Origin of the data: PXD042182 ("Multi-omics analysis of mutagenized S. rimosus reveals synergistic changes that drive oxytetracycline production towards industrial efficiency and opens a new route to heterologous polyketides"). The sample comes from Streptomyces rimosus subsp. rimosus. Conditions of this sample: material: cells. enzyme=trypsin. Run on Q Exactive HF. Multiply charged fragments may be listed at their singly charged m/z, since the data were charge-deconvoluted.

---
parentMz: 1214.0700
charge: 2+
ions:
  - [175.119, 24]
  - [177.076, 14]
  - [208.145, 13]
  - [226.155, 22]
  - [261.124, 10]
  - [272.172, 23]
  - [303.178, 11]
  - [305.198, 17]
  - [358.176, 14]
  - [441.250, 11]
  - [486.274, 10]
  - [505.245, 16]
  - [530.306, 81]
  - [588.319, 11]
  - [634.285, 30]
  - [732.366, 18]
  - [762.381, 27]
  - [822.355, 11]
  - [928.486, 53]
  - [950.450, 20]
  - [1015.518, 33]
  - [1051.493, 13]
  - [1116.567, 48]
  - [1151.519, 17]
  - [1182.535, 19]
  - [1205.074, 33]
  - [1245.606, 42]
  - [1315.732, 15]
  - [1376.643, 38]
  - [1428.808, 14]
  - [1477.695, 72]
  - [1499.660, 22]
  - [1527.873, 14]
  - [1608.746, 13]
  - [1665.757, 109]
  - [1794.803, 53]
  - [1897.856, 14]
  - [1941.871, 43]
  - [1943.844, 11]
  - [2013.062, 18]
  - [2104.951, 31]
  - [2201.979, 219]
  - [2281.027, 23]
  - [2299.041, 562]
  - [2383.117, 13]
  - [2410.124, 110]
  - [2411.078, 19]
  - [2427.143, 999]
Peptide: KPPYFEGMTMETSPVSDVQGAR, 99%
Chemical formula: C105H163N27O35S2; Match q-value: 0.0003; Protein: Aconitate hydratase (acnA, A0ABY3YWV9); Taxon: Streptomyces rimosus; Observed mass: 2426.125 Da; Stretches of unproven order: P14-V15, S16-D17, V18-Q19, G20-A21
Marked peaks:
175.119: y1
303.178: y3
530.306: y5
732.366: y7
928.486: y9
1015.518: y10
1116.567: y11
1245.606: y12
1376.643: y13
1477.695: y14
1608.746: y15
1665.757: y16
1794.803: y17
1941.871: y18
2104.951: y19
2201.979: y20
2299.041: y21
226.155: b2
486.274: b4
762.381: b6
950.450: b8
1051.493: b9
1182.535: b10
1499.660: b13
2281.027: y21-H2O
208.145: b2-H2O
305.198: b3-H2O
1205.074: prec-H2O 2+
2427.143: prec
261.124: internal PY
358.176: internal PPY
505.245: internal PPYF
634.285: internal PPYFE